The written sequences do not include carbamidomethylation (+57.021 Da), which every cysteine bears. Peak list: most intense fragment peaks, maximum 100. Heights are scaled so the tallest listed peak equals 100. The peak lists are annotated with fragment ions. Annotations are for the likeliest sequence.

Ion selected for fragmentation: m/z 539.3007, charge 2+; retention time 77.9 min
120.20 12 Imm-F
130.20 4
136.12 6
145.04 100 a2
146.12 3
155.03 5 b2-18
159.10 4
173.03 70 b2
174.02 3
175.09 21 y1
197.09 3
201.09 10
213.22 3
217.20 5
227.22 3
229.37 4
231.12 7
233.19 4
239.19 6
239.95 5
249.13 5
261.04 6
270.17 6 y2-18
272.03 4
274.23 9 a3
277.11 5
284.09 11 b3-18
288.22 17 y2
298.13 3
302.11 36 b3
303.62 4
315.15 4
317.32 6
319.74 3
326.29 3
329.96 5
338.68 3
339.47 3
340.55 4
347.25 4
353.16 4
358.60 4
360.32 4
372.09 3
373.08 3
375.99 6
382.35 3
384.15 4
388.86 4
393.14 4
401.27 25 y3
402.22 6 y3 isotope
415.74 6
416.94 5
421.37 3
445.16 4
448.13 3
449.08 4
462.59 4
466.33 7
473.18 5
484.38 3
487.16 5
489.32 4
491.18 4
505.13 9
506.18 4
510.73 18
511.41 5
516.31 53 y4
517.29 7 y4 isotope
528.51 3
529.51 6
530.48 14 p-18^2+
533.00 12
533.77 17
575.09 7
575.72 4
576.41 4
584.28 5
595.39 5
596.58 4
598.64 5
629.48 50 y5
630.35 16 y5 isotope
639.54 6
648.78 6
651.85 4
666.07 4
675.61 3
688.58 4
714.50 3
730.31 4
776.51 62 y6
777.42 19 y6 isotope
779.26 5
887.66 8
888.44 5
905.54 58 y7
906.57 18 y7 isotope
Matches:
1. TAEFLDILR, probability 99%
Formula: C49H80N12O15
Calculated monoisotopic mass: 1076.5866 Da
Backbone bonds with an ion: 7 of 8
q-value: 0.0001
Residues whose order the peaks leave open: T1-A2

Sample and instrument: The material is from Methylorubrum extorquens PA1. Recorded for this sample: strain: PA1; material: bacterial cells; setting: in planta (Arabidopsis thaliana phyllosphere). Proteins were subjected to digestion with trypsin. Note that the data were acquired on Orbitrap Fusion with HCD fragmentation. The fragment scans are low resolution (about ±0.5 m/z).